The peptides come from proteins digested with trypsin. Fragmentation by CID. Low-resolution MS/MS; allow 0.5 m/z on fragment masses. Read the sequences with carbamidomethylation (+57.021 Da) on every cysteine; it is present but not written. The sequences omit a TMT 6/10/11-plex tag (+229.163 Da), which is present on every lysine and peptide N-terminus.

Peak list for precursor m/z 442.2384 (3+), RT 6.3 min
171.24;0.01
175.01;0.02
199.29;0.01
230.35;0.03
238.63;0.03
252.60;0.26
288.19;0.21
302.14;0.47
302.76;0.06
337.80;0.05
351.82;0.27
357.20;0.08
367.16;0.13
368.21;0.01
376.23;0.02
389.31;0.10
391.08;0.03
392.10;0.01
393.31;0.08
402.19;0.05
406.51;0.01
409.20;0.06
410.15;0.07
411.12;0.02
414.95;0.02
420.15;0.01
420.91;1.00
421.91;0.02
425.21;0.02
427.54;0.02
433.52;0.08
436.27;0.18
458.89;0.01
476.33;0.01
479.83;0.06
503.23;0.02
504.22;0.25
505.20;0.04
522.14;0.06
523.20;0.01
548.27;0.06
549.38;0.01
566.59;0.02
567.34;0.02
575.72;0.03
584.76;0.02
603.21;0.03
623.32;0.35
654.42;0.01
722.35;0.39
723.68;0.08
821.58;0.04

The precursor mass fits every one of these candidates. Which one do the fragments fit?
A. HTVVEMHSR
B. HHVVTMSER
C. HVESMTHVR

Option B. Match counts for b and y ions: 5 for A, 16 for B and 5 for C.

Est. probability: 0.99
Interpreted peaks: b2 2+ or y4-H2O 2+ = 252.60, b3 2+ = 302.14, b4 2+ = 351.82, b1 = 367.16, b1 iso1 = 368.21, y3 = 391.08, b5-H2O 2+ = 393.31, prec-H2O 3+ = 436.27, y8 2+ = 479.83, b2 = 504.22, y4 = 522.14, y4 iso1 = 523.20, b8 2+ = 575.72, b3 = 603.21, y5 = 623.32, y6 = 722.35, y7 = 821.58